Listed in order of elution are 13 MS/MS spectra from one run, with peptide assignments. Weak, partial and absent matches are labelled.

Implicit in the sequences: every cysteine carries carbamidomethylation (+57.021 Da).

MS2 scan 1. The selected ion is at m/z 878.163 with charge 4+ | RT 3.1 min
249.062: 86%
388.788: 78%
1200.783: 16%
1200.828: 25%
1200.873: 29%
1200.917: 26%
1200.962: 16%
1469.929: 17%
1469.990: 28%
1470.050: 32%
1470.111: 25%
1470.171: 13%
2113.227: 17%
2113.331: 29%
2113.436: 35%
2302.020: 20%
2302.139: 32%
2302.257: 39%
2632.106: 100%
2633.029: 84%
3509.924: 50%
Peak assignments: no ion series assigned
Possible identities: no peptide assigned

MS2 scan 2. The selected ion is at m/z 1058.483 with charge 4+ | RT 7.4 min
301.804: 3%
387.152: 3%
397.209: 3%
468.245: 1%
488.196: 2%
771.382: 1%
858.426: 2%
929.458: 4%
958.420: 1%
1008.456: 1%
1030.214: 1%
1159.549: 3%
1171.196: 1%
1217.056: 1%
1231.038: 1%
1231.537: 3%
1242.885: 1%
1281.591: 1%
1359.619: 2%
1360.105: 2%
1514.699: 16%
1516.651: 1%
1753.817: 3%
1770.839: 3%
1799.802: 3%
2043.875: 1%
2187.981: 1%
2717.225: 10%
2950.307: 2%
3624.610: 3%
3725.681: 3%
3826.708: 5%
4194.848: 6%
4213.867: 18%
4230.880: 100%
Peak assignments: no ion series assigned
Possible identities: no peptide assigned

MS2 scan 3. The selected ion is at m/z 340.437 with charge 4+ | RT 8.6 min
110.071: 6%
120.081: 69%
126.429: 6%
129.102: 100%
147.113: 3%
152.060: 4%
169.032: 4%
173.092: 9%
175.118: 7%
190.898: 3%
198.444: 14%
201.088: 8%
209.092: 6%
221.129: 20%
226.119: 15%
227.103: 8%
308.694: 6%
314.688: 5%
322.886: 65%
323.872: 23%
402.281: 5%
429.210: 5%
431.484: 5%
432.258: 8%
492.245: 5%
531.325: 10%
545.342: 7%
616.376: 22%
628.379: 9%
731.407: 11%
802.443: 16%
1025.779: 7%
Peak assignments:
147.113	y1
432.258	y3
545.342	y4
616.376	y5
308.694	y5(2+)
731.407	y6
802.443	y7
129.102	y1-H2O
Possible identities: {"LDKAEADAIREK": "90%"}
Matched intensity: 35% | Order taken from the database: L1-E5, R10-E11

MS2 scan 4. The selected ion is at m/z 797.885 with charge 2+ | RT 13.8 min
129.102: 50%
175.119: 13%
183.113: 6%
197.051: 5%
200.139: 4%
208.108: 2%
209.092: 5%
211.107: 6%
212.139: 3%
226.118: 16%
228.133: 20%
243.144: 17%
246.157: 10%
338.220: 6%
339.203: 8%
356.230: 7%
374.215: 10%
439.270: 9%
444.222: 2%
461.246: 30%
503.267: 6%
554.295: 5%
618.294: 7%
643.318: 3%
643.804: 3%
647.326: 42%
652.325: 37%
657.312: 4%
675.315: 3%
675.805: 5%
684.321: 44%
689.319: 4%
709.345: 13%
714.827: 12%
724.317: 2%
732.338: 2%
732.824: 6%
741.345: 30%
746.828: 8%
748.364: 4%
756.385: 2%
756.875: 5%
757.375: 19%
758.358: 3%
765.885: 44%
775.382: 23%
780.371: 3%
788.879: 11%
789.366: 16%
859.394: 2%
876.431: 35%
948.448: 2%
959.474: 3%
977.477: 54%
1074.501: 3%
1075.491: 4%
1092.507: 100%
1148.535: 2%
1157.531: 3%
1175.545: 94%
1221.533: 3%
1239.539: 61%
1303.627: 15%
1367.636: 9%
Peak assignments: no ion series assigned
Possible identities: none found

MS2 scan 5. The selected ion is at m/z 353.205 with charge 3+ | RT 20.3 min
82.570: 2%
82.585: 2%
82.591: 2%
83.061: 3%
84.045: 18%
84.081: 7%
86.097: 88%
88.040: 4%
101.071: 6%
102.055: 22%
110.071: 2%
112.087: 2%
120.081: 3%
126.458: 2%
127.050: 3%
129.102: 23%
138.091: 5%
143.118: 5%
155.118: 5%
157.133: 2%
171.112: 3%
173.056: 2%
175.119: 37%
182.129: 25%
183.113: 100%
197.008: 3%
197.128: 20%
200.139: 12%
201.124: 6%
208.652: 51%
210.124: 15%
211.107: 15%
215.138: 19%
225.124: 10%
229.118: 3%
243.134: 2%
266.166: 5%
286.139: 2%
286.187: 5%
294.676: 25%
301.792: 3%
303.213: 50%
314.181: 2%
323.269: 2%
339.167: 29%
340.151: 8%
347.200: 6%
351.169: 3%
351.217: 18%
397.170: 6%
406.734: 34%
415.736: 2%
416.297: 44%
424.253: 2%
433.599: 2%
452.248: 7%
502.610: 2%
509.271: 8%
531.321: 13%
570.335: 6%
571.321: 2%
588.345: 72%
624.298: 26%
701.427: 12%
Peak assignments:
175.119	y1
588.345	y5
294.676	y5(2+)
701.427	y6
351.217	y6(2+)
229.118	b2
570.335	y5-H2O
571.321	y5-NH3
406.734	y8-NH3(2+)
211.107	b2-H2O
339.167	b4-H2O
452.248	b5-H2O
102.055	a1
201.124	a2
347.200	precursor-H2O(3+)
143.118	internal VA-CO
171.112	internal VA
84.045	Imm-E-H2O
86.097	Imm-L/I
101.071	Imm-Q
112.087	Imm-R-NH3
Possible identities: {"EVAGLATQIR": "55%", "another sequence or form": "45%"}

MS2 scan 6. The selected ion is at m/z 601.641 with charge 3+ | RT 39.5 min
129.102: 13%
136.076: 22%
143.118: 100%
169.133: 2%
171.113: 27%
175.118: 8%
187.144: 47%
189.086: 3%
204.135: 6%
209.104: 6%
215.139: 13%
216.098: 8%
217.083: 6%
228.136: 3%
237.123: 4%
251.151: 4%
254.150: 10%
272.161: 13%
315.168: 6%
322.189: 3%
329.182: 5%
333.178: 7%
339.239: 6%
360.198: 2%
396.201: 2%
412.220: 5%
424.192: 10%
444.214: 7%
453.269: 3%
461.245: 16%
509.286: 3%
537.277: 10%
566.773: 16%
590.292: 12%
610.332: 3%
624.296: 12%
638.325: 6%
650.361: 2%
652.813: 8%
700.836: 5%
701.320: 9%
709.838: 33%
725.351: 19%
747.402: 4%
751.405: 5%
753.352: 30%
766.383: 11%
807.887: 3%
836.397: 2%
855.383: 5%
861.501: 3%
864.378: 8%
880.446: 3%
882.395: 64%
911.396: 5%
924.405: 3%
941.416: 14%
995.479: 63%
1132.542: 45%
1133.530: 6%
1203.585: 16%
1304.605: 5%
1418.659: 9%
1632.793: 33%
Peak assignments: no ion series assigned
Possible identities: no reliable match

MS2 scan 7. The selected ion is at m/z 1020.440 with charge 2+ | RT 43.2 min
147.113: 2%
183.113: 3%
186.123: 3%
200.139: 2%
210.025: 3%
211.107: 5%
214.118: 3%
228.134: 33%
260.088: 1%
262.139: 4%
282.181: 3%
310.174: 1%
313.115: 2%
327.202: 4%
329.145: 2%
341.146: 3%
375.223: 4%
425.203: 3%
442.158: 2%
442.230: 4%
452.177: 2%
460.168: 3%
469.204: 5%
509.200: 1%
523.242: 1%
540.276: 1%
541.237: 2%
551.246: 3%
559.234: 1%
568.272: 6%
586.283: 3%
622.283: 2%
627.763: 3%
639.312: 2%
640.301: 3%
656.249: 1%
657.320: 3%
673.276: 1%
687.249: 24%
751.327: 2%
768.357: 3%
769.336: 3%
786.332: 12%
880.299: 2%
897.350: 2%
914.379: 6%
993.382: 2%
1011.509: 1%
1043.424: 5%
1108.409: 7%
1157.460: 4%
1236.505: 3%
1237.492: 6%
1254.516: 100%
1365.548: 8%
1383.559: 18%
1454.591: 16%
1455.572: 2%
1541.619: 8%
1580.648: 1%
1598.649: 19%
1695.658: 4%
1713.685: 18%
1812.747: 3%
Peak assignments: no ion series assigned
Possible identities: no peptide assigned

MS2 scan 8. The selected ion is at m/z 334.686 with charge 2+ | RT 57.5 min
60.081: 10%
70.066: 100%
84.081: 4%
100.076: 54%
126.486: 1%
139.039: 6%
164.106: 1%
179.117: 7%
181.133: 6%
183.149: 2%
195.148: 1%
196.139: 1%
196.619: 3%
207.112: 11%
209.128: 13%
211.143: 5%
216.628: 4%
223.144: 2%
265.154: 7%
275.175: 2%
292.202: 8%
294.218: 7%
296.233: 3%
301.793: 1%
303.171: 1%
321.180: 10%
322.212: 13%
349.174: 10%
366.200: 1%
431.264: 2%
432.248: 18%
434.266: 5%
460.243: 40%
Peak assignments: no ion series assigned
Possible identities: no confident match

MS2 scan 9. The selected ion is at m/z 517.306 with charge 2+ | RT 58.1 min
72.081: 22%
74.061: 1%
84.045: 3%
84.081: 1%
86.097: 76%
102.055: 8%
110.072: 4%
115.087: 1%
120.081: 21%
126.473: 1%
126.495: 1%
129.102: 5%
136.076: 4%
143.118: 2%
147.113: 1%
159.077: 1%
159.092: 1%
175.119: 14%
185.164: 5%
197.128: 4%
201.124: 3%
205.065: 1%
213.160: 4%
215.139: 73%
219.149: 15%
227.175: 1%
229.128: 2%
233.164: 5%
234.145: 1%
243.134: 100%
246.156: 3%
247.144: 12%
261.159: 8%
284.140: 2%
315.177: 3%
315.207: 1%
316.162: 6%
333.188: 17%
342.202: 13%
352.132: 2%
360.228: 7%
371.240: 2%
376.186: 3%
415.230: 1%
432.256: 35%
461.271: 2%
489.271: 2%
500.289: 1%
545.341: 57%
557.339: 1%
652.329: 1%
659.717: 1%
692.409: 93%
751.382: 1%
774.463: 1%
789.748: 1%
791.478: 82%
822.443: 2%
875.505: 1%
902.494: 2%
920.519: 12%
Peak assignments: no ion series assigned
Possible identities: unidentified

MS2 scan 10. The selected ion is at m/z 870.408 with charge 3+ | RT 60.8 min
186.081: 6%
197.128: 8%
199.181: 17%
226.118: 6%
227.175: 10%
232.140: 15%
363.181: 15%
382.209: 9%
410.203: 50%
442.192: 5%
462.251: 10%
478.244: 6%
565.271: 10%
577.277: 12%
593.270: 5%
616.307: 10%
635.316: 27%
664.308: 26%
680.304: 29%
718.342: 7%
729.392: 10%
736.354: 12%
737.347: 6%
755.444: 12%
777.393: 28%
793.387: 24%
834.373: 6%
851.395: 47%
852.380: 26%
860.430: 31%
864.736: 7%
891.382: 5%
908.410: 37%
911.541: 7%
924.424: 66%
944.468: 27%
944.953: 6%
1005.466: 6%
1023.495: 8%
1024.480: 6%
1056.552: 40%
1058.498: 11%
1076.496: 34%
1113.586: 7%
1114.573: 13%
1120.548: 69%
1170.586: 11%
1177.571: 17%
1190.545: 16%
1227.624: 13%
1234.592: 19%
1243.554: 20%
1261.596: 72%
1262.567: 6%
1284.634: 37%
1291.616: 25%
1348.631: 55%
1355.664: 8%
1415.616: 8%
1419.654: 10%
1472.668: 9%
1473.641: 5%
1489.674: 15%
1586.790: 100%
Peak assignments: no ion series assigned
Possible identities: no peptide assigned

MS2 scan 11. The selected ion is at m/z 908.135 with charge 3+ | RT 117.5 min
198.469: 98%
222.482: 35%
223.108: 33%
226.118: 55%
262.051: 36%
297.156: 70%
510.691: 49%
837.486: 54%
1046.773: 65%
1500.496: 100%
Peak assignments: no ion series assigned
Possible identities: no reliable match

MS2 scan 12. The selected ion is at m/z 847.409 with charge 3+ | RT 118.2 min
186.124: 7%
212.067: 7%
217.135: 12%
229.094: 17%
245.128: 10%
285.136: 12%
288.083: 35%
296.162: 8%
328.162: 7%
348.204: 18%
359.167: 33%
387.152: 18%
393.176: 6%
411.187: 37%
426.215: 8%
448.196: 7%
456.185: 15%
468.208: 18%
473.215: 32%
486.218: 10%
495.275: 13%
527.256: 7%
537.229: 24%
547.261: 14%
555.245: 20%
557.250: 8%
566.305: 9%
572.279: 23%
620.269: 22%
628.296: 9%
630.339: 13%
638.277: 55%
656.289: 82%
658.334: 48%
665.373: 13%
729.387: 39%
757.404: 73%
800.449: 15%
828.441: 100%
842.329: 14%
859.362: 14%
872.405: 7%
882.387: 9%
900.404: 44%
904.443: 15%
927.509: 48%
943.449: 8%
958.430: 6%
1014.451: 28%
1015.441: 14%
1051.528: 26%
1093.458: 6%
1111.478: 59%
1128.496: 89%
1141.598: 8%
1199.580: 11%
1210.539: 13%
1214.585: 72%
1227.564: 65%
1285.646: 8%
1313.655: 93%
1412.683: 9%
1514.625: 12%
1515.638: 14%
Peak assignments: no ion series assigned
Possible identities: no confident match

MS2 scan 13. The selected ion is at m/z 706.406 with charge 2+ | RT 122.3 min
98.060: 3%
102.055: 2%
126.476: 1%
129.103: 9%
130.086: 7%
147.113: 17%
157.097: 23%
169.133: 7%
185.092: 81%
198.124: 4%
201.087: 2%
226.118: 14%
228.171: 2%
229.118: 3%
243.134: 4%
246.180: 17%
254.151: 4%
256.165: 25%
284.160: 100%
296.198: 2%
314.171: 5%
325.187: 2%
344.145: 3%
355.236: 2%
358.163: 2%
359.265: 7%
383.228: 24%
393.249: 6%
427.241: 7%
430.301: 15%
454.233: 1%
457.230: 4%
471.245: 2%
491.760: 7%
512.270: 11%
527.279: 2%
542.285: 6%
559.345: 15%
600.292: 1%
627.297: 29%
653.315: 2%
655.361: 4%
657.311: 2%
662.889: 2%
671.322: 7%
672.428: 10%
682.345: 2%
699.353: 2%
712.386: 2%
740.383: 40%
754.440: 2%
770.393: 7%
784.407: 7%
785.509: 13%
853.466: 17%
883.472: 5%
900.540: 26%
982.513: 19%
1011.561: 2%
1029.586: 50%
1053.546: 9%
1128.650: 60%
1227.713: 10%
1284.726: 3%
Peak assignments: no ion series assigned
Possible identities: unassigned

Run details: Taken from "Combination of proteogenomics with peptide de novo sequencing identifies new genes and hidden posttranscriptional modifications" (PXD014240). The origin of the sample is Sordaria macrospora. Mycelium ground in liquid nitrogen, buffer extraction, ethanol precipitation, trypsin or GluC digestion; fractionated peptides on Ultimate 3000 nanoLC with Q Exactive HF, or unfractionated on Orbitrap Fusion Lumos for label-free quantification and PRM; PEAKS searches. Recorded for this sample: strain: R19027 (wild type); genotype: wild type; genome: PRJNA391581; material: mycelium; time: 7 days; medium: BMM liquid medium; method: trypsin digestion, pH 8. Proteins were cut into peptides with trypsin.